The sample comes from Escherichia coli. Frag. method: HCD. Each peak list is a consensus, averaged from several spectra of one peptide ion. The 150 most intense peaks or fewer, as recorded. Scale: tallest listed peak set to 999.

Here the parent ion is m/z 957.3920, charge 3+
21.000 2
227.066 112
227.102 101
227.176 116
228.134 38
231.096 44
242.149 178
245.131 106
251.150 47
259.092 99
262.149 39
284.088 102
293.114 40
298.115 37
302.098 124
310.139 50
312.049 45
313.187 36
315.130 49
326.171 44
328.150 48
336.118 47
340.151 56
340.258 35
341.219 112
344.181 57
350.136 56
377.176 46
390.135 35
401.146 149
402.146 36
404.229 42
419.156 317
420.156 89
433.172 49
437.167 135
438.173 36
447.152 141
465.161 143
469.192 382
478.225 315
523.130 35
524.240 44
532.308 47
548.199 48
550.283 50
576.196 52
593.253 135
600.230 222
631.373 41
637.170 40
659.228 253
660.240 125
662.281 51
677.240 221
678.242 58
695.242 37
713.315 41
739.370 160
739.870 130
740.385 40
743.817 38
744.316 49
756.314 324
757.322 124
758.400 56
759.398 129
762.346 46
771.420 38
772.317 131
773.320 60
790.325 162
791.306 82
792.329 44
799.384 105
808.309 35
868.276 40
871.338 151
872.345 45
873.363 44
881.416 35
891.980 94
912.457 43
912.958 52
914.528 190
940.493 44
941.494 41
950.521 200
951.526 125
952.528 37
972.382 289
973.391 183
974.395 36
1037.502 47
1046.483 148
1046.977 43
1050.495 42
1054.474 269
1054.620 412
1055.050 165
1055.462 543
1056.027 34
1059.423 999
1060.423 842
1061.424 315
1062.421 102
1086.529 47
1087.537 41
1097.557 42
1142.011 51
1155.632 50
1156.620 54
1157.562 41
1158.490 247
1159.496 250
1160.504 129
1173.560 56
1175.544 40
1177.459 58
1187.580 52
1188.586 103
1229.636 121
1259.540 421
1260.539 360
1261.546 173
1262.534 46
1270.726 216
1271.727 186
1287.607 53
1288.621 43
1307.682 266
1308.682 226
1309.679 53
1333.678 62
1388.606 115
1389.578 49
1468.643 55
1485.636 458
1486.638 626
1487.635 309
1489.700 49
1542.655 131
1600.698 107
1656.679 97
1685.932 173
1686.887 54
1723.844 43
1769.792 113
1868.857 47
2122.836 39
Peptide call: EDGYETIM(+15.99)VNCNPETVSTDYDTSDR [firm, 99%]
Modifications: oxidation on M8; Intensity explained: 46%; Stretches of unproven order: E1-G3, E5-N12, P13-E14, S23-R25
Assignments: 1059.42 y9; 1060.42 y9 isotope; 1486.64 y13 isotope; 1485.64 y13; 1259.54 y11; 1260.54 y11 isotope; 756.31 y6; 478.23 y4; 1061.42 y9 2nd isotope; 1487.64 y13 2nd isotope; 972.38 y8; 1159.50 y10 isotope; 1158.49 y10; 677.24 b6-18; 973.39 y8 isotope; 1261.55 y11 2nd isotope; 790.33 b7-18; 871.34 y7; 465.16 b4; 447.15 b4-18; 593.25 y5; 437.17 a4; 1160.50 y10 2nd isotope; 757.32 y6 isotope; 302.10 b3; 227.07 b2-18; 284.09 b3-18; 1062.42 y9 3rd isotope; 678.24 b6-18 isotope; 344.18 internal-ETI; 350.14 internal-GYE; 576.20 b5-18; 310.14 internal-PET-18; 328.15 internal-PET; 336.12 internal-DGY; 377.18 y3; 1262.53 y11 3rd isotope; 872.35 y7 isotope; 873.36 y7 2nd isotope; 326.17 internal-ETI-18; 974.40 y8 2nd isotope; 438.17 a4 isotope